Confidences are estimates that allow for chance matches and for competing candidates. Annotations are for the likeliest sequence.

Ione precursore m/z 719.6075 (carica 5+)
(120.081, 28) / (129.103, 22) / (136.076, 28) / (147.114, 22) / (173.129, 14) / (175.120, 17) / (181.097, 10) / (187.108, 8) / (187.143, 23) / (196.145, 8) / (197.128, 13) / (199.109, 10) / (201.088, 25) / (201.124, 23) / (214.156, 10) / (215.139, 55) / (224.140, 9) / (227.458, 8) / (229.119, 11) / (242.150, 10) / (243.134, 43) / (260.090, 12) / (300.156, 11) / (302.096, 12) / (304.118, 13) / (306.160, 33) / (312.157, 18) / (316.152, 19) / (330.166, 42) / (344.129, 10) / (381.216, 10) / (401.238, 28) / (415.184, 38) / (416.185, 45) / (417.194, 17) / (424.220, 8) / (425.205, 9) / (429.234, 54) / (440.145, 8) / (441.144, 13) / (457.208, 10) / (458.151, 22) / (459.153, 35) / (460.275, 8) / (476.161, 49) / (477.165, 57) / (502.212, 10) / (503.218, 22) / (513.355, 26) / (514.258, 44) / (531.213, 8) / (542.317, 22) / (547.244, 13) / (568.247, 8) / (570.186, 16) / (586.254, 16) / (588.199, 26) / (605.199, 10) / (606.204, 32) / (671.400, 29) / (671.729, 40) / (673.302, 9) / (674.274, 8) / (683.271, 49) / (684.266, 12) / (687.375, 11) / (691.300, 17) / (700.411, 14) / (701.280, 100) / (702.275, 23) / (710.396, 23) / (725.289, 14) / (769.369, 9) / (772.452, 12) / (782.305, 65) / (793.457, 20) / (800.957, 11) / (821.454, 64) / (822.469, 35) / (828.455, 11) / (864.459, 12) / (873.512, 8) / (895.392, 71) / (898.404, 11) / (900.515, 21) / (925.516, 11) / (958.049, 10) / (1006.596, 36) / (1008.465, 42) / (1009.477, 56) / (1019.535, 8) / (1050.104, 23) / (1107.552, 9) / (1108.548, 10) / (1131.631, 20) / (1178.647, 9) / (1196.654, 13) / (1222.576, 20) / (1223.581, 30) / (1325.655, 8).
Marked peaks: 136.076 imm. Y; 175.120 y1; 306.160 b5++; 513.355 y4; 514.258 b4; 671.400 y18+++; 671.729 y18+++ iso1; 700.411 y19+++; 793.457 a7; 821.454 b7; 828.455 y7; 925.516 b17++; 958.049 y17++; 1006.596 y18++; 1019.535 b9; 1050.104 y19++; 1131.631 y20++
Top candidate: REDLPPLPTLSLYSPGLQQLAHLLLEADPIKR
Match probability: 0.90
Close rivals: none in contention
Modified residues: none | Theoretical neutral mass: 3592.9981 Da | Error: +0.8 ppm | Backbone bonds with an ion: 12 of 31 | Neutral mass: 3593.001 Da | Residues whose order the peaks leave open: R1-L4, P6-L7, P8-T9, L10-L12, G16-L17, Q18-L25, E26-D28, P29-K31

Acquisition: Single run from the rat cardiomyoblast cell line H9c2, labelled GA. Experimental condition: strain: H9c2. Enzyme used for proteolysis: trypsin. Peptides were fragmented with HCD.